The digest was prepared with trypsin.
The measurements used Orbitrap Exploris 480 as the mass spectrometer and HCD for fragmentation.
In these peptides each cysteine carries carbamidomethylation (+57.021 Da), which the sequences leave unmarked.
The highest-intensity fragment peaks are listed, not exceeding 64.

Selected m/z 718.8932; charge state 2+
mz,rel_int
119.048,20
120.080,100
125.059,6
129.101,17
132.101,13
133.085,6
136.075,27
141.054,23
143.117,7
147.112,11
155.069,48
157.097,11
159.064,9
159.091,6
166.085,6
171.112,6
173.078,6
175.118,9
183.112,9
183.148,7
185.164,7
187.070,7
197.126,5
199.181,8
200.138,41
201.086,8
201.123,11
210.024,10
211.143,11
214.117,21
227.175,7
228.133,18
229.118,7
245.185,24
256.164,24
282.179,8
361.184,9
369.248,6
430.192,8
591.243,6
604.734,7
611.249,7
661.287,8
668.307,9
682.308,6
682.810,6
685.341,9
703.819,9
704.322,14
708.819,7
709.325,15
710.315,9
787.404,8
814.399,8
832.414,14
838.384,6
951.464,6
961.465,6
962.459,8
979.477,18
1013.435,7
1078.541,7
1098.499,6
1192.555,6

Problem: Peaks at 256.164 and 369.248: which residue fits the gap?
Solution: With a residue mass of 113.084, leucine or isoleucine (L/I) matches the gap of 113.084.

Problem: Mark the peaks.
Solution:
m/z 132.101: y1
m/z 245.185: y2
m/z 157.097: b2
m/z 256.164: b3
m/z 369.248: b4
m/z 685.341: b7
m/z 832.414: b8
m/z 979.477: b9
m/z 1078.541: b10
m/z 227.175: y2-H2O
m/z 814.399: b8-H2O
m/z 961.465: b9-H2O
m/z 962.459: b9-NH3
m/z 129.101: a2
m/z 361.184: FVN internal
m/z 430.192: LSND internal
m/z 120.080: immonium F

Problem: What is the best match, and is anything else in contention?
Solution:
1. VGVLSNDFFVNLL [almost certain]

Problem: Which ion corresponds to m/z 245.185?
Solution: What appears at m/z 245.185 is y2, namely the last 2 residues (LL), charge 1+.

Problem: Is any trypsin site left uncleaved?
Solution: Zero.

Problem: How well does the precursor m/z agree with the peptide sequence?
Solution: Compared with the calculated m/z (718.8928), the error amounts to +0.5 ppm.

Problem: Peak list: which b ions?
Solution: b2, b3, b4, b7, b8, b9 and b10.